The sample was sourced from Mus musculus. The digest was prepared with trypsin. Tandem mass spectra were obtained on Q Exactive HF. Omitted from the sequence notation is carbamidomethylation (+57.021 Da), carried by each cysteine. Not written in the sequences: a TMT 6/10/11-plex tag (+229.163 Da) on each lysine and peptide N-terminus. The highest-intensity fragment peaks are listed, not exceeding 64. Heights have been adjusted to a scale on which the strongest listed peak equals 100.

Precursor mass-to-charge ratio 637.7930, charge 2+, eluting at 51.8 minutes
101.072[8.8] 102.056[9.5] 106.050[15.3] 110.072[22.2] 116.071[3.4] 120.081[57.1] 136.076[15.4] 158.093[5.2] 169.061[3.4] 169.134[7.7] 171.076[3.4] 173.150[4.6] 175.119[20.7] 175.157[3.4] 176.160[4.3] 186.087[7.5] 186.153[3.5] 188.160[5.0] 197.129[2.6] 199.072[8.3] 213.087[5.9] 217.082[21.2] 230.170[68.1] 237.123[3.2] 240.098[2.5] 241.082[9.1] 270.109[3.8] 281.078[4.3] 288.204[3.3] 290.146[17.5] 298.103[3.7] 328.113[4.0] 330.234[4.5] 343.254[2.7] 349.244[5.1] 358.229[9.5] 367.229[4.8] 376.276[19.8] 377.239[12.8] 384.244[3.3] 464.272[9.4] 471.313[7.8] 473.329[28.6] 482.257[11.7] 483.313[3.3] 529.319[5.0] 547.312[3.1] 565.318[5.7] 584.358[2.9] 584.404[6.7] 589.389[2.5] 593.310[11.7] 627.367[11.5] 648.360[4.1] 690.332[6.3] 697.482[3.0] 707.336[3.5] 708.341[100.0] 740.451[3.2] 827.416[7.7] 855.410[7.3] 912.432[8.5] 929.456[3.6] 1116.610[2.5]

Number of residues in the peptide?
It has 9 residues.

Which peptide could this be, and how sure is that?
FSEDFGQES (0.99)

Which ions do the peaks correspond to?
b4 (708.341) | intact tag (230.170) | immonium F (120.081) | y2-H2O (217.082) | y1 (106.050) | b1 (377.239) | b3 (593.310) | immonium E (102.056) | b2 (464.272) | immonium Q (101.072) | b6 (912.432) | a5 (827.416) | b5 (855.410) | b4-H2O (690.332) | a3 (565.318) | a1 (349.244)

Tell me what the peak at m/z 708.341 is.
m/z 708.341 is assigned as b4, that is, the first 4 residues (FSED), charge 1+.

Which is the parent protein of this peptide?
Vacuolar protein sorting-associated protein 4A (Vps4a, Q8VEJ9), residues 429 to 437.

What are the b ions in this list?
b1, b2, b3, b4, b5 and b6.

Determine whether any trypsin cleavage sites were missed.
No, none.